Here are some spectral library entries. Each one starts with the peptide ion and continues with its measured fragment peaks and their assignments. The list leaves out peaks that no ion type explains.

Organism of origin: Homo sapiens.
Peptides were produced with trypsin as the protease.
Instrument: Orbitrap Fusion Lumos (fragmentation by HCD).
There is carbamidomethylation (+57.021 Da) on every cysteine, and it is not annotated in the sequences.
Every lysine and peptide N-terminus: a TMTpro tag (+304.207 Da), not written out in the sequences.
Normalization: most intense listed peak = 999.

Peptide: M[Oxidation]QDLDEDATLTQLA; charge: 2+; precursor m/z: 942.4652
313.187   165 <y_3-H2O>
325.187   118 <internal-LTQ-H2O>
342.093   90 <internal-DED-H2O>
343.198   239 <internal-LTQ>
360.104   331 <internal-DED>
452.250   339 <b_1>
473.188   86 <internal-DLDE>
580.309   220 <b_2>
631.337   132 <b_3-CH4SO>
695.336   647 <b_3>
744.421   104 <b_4-CH4SO>
808.420   999 <b_4>
859.448   234 <b_5-CH4SO>
923.446   840 <b_5>
988.491   130 <b_6-CH4SO>
1052.489   543 <b_6>
1103.517   293 <b_7-CH4SO>
1167.515   678 <b_7>
1174.554   230 <b_8-CH4SO>
1238.552   638 <b_8>
1275.602   219 <b_9-CH4SO>
1321.589   677 <b_9-H2O>
1339.601   424 <b_9>
1434.675   81 <b_10-H2O>
1452.685   91 <b_10>
Certainty: secure, 99%

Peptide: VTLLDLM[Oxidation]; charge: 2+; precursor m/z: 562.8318
166.053   836 <y_1>
201.123   51 <internal-LD-CO>
215.139   102 <y_2-CH4SO>
229.118   52 <internal-LD>
279.137   248 <y_2>
305.215   47 <whole tag>
330.166   22 <y_3-CH4SO>
342.203   25 <internal-LLD>
376.154   17 <y_3-H2O>
376.288   70 <a_1>
394.164   18 <y_3>
404.283   273 <b_1>
443.250   15 <y_4-CH4SO>
487.321   79 <b_2-H2O>
505.331   322 <b_2>
530.833   33 <parent-CH4SO 2+>
590.420   74 <a_3>
600.404   96 <b_3-H2O>
618.415   567 <b_3>
703.504   31 <a_4>
731.499   168 <b_4>
846.525   999 <b_5>
931.615   19 <a_6>
959.609   45 <b_6>
Certainty: secure, 99%

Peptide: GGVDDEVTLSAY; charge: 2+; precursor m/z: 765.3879
136.076   26 <imm(Y)>
159.076   38 <internal-SA>
182.081   103 <y_1>
183.112   89 <internal-VT-H2O>
187.144   66 <internal-TL-CO>
201.123   45 <internal-VT>
215.139   35 <internal-TL>
231.061   51 <internal-DD>
245.077   75 <internal-DE>
253.118   44 <y_2>
284.160   149 <internal-TLS-H2O>
302.171   31 <internal-TLS>
305.214   45 <whole tag>
340.150   21 <y_3>
360.103   46 <internal-DDE>
362.236   22 <b_1>
419.258   35 <b_2>
490.332   21 <a_3>
518.326   176 <b_3>
633.353   206 <b_4>
748.380   423 <b_5>
849.426   52 <a_6>
877.422   999 <b_6>
948.495   54 <a_7>
958.480   20 <b_7-H2O>
976.490   339 <b_7>
1059.527   303 <b_8-H2O>
1077.537   114 <b_8>
Certainty: secure, 99%

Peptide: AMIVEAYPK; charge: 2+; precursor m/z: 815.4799
136.075   23 <imm(Y)>
229.118   10 <internal-VE>
300.155   18 <internal-VEA>
305.214   83 <whole tag>
348.256   54 <a_1>
376.251   245 <b_1>
413.240   12 <internal-IVEA>
451.320   77 <y_1>
479.297   27 <a_2>
507.292   337 <b_2>
548.373   999 <y_2>
592.382   91 <a_3>
620.376   367 <b_3>
691.451   27 <a_4>
693.427   11 <y_3-H2O>
711.436   205 <y_3>
719.445   277 <b_4>
782.474   116 <y_4>
806.472   18 <parent-H2O 2+>
820.493   36 <a_5>
848.487   370 <b_5>
891.530   31 <a_6>
893.504   18 <y_5-H2O>
911.516   126 <y_5>
919.524   490 <b_6>
1010.584   120 <y_6>
1054.593   108 <a_7>
1064.586   12 <b_7-H2O>
1082.588   364 <b_7>
1123.668   39 <y_7>
1254.710   46 <y_8>
Certainty: secure, 99%